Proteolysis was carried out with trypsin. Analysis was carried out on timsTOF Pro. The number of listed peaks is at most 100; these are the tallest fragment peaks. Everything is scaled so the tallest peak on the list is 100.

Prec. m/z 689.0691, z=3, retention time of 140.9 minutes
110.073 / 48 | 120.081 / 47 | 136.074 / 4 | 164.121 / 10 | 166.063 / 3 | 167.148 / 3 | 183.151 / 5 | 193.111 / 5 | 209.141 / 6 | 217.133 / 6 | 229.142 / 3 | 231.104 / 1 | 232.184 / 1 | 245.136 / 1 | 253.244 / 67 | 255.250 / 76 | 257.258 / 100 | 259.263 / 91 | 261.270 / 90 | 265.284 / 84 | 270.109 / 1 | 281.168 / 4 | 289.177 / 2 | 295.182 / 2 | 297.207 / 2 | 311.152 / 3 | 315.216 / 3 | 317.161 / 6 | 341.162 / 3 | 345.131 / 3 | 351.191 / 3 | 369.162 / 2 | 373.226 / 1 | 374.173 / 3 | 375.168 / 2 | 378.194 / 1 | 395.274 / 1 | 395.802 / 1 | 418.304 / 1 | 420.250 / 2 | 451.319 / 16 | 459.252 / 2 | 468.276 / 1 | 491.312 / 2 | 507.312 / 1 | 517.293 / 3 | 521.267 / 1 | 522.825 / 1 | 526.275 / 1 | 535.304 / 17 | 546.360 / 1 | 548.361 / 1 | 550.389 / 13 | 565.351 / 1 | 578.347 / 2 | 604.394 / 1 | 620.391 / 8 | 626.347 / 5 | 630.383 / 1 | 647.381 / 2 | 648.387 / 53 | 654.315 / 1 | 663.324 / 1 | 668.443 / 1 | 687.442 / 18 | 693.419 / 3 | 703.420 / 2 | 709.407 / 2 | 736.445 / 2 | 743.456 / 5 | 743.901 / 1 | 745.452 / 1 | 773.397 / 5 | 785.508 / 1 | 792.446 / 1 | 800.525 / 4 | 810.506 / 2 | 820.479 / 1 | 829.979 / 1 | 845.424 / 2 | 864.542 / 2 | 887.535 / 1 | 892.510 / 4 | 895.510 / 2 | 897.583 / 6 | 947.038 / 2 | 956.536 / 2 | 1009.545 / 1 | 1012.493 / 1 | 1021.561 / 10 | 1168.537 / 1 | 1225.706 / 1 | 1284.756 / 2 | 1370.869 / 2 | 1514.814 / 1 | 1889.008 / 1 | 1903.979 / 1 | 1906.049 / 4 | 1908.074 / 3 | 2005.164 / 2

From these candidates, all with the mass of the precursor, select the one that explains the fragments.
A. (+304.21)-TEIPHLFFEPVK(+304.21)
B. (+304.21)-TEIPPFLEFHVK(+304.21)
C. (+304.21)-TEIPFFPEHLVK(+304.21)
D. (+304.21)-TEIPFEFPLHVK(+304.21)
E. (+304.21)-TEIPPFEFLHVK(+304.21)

D. Matching the b and y ions to the spectrum gives 6 for A, 7 for B, 8 for C, 12 for D and 8 for E.

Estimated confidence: 99%
Annotation:
y1: 451.319
y2: 550.389
y3: 687.442
y4: 800.525
y5: 897.583
y6^2+: 522.825
y9^2+: 709.407
b2: 535.304
b3: 648.387
b4: 745.452
b5: 892.510
b6: 1021.561
y7-18^2+: 578.347
b2-18: 517.293
b3-18: 630.383
a2: 507.312
a3: 620.391
internal-PFE: 374.173
Imm-H: 110.073
Imm-F: 120.081